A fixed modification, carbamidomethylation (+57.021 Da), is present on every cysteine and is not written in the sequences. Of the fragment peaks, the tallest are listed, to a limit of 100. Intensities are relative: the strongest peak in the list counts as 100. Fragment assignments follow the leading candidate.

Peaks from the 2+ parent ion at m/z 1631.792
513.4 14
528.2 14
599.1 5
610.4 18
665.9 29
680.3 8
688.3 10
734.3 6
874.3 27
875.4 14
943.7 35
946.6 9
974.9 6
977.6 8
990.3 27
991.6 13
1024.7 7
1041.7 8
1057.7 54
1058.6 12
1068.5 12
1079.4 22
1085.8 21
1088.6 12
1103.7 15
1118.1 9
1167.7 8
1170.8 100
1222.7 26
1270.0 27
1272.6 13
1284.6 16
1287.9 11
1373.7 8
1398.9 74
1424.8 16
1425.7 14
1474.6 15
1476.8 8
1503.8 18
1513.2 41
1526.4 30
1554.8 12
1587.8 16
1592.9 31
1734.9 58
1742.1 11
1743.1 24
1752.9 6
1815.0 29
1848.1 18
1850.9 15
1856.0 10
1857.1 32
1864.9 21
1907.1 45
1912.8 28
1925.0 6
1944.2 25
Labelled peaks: 688.3 [b_6-NH3]; 943.7 [y_9]; 1057.7 [y_10]; 1058.6 [y_10 iso1]; 1170.8 [y_11]; 1270.0 [y_12]; 1398.9 [y_13]; 1503.8 [b_13-H2O]; 1734.9 [b_15-NH3]; 1742.1 [y_16]; 1856.0 [y_17]; 1864.9 [b_16]; 1925.0 [y_18-H2O]
Best hit: QYINGEWVESNSNETIEVINPATEEVIGK
Certainty: strong
Lower-ranked matches: nothing close
Molecular formula: C142H220N36O52
Calculated monoisotopic mass: 3261.5677 Da
Share of listed intensity explained: 36%
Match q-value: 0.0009
Protein's organism: Staphylococcus aureus

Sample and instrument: Organism: Staphylococcus aureus subsp. aureus str. Newman. The sample: strain: Newman; material: cells; medium: chemically defined medium without methionine; treatment: methionine addition after methionine deprivation; dose: 10 mM methionine. Protein digestion was performed with trypsin. Expect fragment mass errors of up to 0.5 m/z.